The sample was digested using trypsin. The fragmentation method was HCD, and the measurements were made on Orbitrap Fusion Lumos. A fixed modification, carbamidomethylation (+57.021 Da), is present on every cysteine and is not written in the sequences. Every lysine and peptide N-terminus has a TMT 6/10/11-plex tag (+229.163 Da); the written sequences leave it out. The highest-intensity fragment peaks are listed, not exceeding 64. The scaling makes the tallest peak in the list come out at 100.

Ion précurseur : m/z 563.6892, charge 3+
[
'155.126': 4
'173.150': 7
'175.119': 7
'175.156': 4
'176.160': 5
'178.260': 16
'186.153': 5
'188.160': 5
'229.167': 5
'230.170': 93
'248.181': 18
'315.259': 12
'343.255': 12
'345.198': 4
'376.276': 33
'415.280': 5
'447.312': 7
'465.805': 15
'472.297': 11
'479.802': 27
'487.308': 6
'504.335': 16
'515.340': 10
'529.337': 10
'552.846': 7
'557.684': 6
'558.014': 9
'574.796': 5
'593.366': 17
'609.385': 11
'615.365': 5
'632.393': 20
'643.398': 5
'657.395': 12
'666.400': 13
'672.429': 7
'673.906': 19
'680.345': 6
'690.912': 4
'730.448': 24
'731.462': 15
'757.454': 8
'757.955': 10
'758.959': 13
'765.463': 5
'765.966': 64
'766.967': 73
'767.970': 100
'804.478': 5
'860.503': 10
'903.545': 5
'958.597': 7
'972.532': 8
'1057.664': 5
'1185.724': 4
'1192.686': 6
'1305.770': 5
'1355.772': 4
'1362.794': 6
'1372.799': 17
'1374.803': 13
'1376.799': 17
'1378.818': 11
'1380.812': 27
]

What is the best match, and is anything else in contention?
- IEKEVQQK: 0.99

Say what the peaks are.
y1: 376.276
y2: 504.335
y3: 632.393
y4: 731.462
y5: 860.503
y6 2+: 609.385
y7 2+: 673.906
b1: 343.255
b2: 472.297
b3 2+: 415.280
b4: 958.597
b4 2+: 479.802
b5: 1057.664
b5 2+: 529.337
b6: 1185.724
b6 2+: 593.366
b7 2+: 657.395
y2-NH3: 487.308
y3-NH3: 615.365
a1: 315.259
p-H2O 3+: 557.684
p-NH3 3+: 558.014
tag ion: 230.170

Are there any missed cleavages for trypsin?
Missed cleavage count: 1; located after K3.

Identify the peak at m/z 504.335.
The m/z 504.335 peak is y2, meaning the last 2 residues (QK), charge 1+.

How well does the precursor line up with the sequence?
Calculation gives m/z 563.6886, hence an error of +1.0 ppm.